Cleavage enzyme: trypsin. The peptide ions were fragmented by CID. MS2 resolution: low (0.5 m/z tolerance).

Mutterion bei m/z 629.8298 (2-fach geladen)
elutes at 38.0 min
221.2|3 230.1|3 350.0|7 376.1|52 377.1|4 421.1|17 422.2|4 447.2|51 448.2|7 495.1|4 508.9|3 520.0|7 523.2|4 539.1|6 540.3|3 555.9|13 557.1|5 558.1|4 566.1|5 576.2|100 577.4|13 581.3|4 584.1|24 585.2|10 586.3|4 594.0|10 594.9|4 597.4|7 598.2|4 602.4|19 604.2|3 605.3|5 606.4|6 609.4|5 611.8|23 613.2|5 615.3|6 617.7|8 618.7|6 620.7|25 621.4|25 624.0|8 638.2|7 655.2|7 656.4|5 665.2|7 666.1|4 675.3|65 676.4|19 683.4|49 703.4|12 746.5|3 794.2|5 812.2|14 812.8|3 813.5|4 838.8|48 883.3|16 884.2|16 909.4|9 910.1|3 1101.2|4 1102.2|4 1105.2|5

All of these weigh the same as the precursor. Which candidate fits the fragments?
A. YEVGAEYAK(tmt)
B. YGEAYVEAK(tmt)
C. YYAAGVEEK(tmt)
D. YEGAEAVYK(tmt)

Choice B (YGEAYVEAK(tmt)). The b and y ions that match come to 5 for A, 14 for B, 2 for C and 9 for D.

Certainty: confident
Peak identities:
350.0,b3
376.1,y1
377.1,y1 M+1
421.1,b4
422.2,b4 M+1
447.2,y2
448.2,y2 M+1
566.1,b5-H2O
576.2,y3
577.4,y3 M+1
584.1,b5
585.2,b5 M+1
620.7,p-H2O++
655.2,a6
665.2,b6-H2O
666.1,b6-H2O M+1
675.3,y4
676.4,y4 M+1
683.4,b6
794.2,b7-H2O
812.2,b7
883.3,b8
909.4,y6